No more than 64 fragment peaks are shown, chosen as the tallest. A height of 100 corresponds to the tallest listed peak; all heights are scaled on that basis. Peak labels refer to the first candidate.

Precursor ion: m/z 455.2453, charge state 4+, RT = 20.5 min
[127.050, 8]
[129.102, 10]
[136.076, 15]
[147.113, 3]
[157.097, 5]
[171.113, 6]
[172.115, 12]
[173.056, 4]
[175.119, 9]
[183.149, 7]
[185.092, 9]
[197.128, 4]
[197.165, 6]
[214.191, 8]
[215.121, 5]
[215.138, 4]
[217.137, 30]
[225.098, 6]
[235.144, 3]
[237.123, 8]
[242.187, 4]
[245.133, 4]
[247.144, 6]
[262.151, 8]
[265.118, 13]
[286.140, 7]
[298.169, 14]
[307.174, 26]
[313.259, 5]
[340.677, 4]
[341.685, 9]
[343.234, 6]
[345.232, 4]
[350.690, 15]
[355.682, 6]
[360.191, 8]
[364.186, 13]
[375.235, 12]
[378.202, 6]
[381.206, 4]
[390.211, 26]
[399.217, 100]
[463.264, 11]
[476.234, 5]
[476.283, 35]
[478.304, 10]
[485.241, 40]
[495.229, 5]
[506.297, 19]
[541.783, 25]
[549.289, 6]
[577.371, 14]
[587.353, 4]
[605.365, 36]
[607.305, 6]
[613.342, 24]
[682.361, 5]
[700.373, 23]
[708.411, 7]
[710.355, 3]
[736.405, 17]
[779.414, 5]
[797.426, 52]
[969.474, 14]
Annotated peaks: 175.119 [y1+ +R]; 262.151 [y2+ +S]; 375.235 [y3+ +L]; 476.283 [y4+ +T]; 613.342 [y5+ +H]; 307.174 [y5++]; 700.373 [y6+ +S]; 350.690 [y6++]; 797.426 [y7+ +P]; 399.217 [y7++]; 969.474 [y9+ +GD]; 485.241 [y9++]; 541.783 [y10++ +I]; 607.305 [y11++ +M]; 242.187 [b2+ +KI]; 343.234 [b3+ +T]; 506.297 [b4+ +Y]; 605.365 [b5+ +V]; 736.405 [b6+ +M]; 298.169 [y5-H2O++]; 682.361 [y6-H2O+]; 341.685 [y6-H2O++]; 779.414 [y7-H2O+]; 390.211 [y7-H2O++]; 476.234 [y9-H2O++]; 587.353 [b5-H2O+]; 360.191 [b6-NH3++]; 214.191 [a2+]; 478.304 [a4+]; 577.371 [a5+]; 708.411 [a6+]; 157.097 [internal PS-CO]; 171.113 [internal IG]; 173.056 [internal GD]; 185.092 [internal PS]; 197.128 [internal IT-H2O]; 215.138 [internal IT]; 217.137 [internal MI-CO]; 225.098 [internal SH]; 237.123 [internal TY-CO]; 245.133 [internal MI]; 265.118 [internal TY]; 286.140 [internal IGD]; 364.186 [internal TYV]; 378.202 [internal ITY]; 495.229 [internal TYVM]; 136.076 [immonium Y]
Best hit: KITYVMIGDPSHTLSR
Conf.: 0.99
Alternative assignments: none
Modified residues: none; Calculated monoisotopic mass: 1816.9506 Da; Error: +0.8 ppm; Share of listed intensity explained: 88%; Bond coverage: 13 of 15; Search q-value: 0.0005; Organism: Acetivibrio thermocellus; Precursor neutral mass: 1816.952 Da; Residues the ladder does not order: K1-I2, G8-D9

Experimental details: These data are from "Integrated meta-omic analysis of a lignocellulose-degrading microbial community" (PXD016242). Sample details: organism: SEM1b microbial consortium (Ruminiclostridium thermocellum, Coprothermobacter proteolyticus, Methanothermobacter thermautotrophicus and others); material: cells from culture; medium: spruce cellulose medium; time: 13 h. Proteolysis: trypsin. Acquisition: HCD on Q Exactive.